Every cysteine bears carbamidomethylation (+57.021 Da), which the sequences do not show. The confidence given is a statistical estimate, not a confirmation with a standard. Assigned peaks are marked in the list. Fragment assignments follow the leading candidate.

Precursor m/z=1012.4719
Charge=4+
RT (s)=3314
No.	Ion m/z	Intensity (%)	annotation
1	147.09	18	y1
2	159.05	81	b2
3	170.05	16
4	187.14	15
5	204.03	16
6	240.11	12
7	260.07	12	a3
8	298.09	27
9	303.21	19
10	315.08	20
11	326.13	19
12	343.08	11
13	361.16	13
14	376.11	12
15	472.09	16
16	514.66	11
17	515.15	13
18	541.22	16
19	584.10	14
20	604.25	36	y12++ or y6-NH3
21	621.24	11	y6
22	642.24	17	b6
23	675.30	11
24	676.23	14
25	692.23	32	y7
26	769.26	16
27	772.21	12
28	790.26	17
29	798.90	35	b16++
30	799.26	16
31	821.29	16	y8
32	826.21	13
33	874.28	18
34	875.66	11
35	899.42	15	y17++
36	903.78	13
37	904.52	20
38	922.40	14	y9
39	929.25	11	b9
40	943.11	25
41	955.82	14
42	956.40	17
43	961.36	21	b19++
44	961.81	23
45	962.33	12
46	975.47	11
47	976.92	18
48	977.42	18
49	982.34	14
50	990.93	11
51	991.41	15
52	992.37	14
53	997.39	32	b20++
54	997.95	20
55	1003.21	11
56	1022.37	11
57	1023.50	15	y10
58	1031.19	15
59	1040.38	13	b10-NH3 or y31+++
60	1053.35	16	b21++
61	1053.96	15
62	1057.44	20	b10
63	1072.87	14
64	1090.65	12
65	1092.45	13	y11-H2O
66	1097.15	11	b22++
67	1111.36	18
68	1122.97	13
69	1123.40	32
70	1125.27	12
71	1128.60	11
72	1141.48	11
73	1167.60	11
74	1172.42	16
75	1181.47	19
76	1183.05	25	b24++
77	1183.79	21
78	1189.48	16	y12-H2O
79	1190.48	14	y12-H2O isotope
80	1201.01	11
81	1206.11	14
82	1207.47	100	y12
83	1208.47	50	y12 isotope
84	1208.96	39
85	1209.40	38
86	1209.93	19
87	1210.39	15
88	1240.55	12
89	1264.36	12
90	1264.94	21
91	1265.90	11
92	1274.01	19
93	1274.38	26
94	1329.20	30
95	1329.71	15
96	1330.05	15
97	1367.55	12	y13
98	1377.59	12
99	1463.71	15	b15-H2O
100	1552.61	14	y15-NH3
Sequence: ASEKPEASEKPAGAQDPIDALSGDLDSCPSTTEASTNTAK
ID confidence: 99%
Competing matches: nothing close
Mods: only the fixed ones
Monoisotopic mass: 4045.8546 Da
Mass error: +1.0 ppm
Explained intensity: 37%
Backbone bonds with an ion: 19 of 39
Observed mass: 4045.858 Da
Stretches of unproven order: A1-S2, E3-E6, A7-E9, P11-D16, P17-D19, L25-S27, P29-S30, S35-A39

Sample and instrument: Digestion of the proteins employed trypsin. Fragmentation used: HCD. Low-resolution MS/MS; allow 0.5 m/z on fragment masses.